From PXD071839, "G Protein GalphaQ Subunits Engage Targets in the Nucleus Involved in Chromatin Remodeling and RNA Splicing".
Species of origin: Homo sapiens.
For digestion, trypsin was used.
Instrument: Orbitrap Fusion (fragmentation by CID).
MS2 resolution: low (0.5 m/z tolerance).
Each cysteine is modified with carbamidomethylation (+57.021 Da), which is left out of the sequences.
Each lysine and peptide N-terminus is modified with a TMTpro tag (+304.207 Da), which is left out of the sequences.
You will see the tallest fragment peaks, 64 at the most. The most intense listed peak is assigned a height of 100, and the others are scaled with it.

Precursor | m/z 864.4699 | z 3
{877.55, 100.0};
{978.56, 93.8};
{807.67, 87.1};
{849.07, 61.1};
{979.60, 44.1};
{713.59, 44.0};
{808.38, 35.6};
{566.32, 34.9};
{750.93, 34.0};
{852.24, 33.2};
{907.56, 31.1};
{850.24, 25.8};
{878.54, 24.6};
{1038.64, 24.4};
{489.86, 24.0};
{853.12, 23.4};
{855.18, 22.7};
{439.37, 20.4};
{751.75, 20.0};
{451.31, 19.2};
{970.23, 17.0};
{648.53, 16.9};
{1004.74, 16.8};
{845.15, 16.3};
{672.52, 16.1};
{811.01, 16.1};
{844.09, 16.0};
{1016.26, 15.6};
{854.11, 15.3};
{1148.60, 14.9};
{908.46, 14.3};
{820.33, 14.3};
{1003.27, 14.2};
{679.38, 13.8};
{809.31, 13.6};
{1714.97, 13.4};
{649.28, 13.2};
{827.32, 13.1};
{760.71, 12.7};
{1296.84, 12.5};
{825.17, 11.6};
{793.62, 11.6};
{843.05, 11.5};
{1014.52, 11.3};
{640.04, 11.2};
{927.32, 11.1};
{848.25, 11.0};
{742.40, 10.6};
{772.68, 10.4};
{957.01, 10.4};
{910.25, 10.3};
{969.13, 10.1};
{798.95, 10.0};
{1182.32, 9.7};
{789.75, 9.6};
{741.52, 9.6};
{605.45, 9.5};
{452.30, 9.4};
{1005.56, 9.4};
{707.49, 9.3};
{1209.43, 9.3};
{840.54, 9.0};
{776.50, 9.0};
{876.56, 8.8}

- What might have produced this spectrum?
  VENLFMGNSFGITPTLDK
Estimated probability: 0.99

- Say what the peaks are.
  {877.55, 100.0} y5;
{978.56, 93.8} y6;
{807.67, 87.1} b12^2;
{849.07, 61.1} b13-H2O^2;
{979.60, 44.1} y6+i;
{713.59, 44.0} b10-H2O^2;
{808.38, 35.6} unassigned;
{566.32, 34.9} y2;
{750.93, 34.0} b11^2;
{852.24, 33.2} unassigned;
{907.56, 31.1} b5;
{850.24, 25.8} unassigned;
{878.54, 24.6} y5+i;
{1038.64, 24.4} b6;
{489.86, 24.0} y6^2;
{853.12, 23.4} unassigned;
{855.18, 22.7} unassigned;
{439.37, 20.4} y5^2;
{751.75, 20.0} unassigned;
{451.31, 19.2} y1;
{970.23, 17.0} unassigned;
{648.53, 16.9} y9^2;
{1004.74, 16.8} b16-H2O^2;
{845.15, 16.3} unassigned;
{672.52, 16.1} unassigned;
{811.01, 16.1} unassigned;
{844.09, 16.0} unassigned;
{1016.26, 15.6} unassigned;
{854.11, 15.3} unassigned;
{1148.60, 14.9} y8;
{908.46, 14.3} b5+i;
{820.33, 14.3} unassigned;
{1003.27, 14.2} unassigned;
{679.38, 13.8} y3;
{809.31, 13.6} unassigned;
{1714.97, 13.4} b13;
{649.28, 13.2} unassigned;
{827.32, 13.1} unassigned;
{760.71, 12.7} unassigned;
{1296.84, 12.5} unassigned;
{825.17, 11.6} unassigned;
{793.62, 11.6} unassigned;
{843.05, 11.5} y13^2;
{1014.52, 11.3} unassigned;
{640.04, 11.2} unassigned;
{927.32, 11.1} unassigned;
{848.25, 11.0} unassigned;
{742.40, 10.6} unassigned;
{772.68, 10.4} unassigned;
{957.01, 10.4} b15^2;
{910.25, 10.3} unassigned;
{969.13, 10.1} unassigned;
{798.95, 10.0} unassigned;
{1182.32, 9.7} unassigned;
{789.75, 9.6} unassigned;
{741.52, 9.6} unassigned;
{605.45, 9.5} unassigned;
{452.30, 9.4} unassigned;
{1005.56, 9.4} unassigned;
{707.49, 9.3} unassigned;
{1209.43, 9.3} unassigned;
{840.54, 9.0} unassigned;
{776.50, 9.0} unassigned;
{876.56, 8.8} unassigned

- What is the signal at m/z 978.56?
  At m/z 978.56: y6, corresponding to the last 6 residues (TPTLDK), charge 1+.

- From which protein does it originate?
  Rap guanine nucleotide exchange factor 6 (RAPGEF6, Q8TEU7), residues 335 to 352.

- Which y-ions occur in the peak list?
  y1, y2, y3, y5, y6, y8, y9 and y13.

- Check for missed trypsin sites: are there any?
  No site was missed.